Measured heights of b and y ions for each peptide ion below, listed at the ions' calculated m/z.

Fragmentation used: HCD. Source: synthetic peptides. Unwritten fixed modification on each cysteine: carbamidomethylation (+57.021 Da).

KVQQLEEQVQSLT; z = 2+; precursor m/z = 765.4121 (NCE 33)
[120.07,15] <y_1>;[228.17,10] <b_2>;[233.15,30] <y_2>;[320.18,8] <y_3>
[356.23,29] <b_3>;[363.71,8] <b_6^2>;[428.23,29] <b_7^2>;[448.24,12] <y_4>
[484.29,20] <b_4>;[492.26,30] <b_8^2>;[541.80,23] <b_9^2>;[547.31,2] <y_5>
[597.37,44] <b_5>;[605.82,2] <b_10^2>;[649.34,21] <b_11^2>;[726.41,57] <b_6>
[855.46,47] <b_7>;[983.52,100] <b_8>;[1082.58,66] <b_9>;[1210.64,14] <b_10>
[1297.67,6] <b_11>

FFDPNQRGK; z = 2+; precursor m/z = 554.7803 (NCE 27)
[204.13,2] <y_2>;[295.14,22] <b_2>;[350.20,62] <y_6^2>;[360.24,2] <y_3>
[407.71,34] <y_7^2>;[410.17,39] <b_3>;[481.25,20] <y_8^2>;[488.29,2] <y_4>
[602.34,4] <y_5>;[699.39,100] <y_6>;[814.42,45] <y_7>;[905.43,1] <b_7>
[961.48,5] <y_8>

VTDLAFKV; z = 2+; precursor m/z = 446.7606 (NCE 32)
[118.09,10] <y_1>;[201.12,73] <b_2>;[246.18,100] <y_2>;[316.15,23] <b_3>
[388.22,2] <b_7^2>;[393.25,55] <y_3>;[429.23,4] <b_4>;[464.29,41] <y_4>
[500.27,3] <b_5>;[577.37,36] <y_5>;[692.40,61] <y_6>;[775.43,9] <b_7>
[793.45,71] <y_7>